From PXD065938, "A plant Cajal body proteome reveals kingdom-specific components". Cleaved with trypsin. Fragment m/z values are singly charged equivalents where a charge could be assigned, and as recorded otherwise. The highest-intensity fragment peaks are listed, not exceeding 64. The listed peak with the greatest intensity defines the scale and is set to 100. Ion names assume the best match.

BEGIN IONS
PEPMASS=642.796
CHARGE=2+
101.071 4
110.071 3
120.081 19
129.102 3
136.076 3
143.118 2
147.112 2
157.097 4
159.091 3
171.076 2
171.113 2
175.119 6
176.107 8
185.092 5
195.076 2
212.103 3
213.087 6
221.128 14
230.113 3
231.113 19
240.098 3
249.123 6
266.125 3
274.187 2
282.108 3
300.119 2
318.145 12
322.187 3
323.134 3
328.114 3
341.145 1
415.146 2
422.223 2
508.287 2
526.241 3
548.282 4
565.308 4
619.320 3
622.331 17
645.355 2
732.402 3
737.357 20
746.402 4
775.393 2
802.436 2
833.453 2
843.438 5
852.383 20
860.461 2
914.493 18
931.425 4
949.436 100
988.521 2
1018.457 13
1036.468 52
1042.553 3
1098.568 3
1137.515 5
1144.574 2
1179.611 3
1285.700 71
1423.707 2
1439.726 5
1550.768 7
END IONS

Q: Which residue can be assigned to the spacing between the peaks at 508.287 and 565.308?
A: The distance between the peaks is 57.021, which fits the residue mass of glycine (G), 57.021.

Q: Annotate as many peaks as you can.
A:
949.44: y9
1036.47: y10
852.38: y8
737.36: y7
120.08: imm(F)
231.11: b2-H2O
622.33: y6
221.13: a2
1018.46: y10-H2O
318.15: b3-H2O
249.12: b2
213.09: int PD
175.12: y1
1137.52: y11
185.09: int SP
548.28: y5-NH3
157.10: int SP-CO
931.43: y9-H2O
565.31: y5
328.11: int PDD
282.11: int SPD-H2O
322.19: y2
300.12: int SPD
508.29: y4
415.15: int SPDD

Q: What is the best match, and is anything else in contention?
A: FTSPDDGGSVFR, 99%

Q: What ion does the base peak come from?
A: It is y9 at m/z 949.436: the last 9 residues (PDDGGSVFR), charge 1+.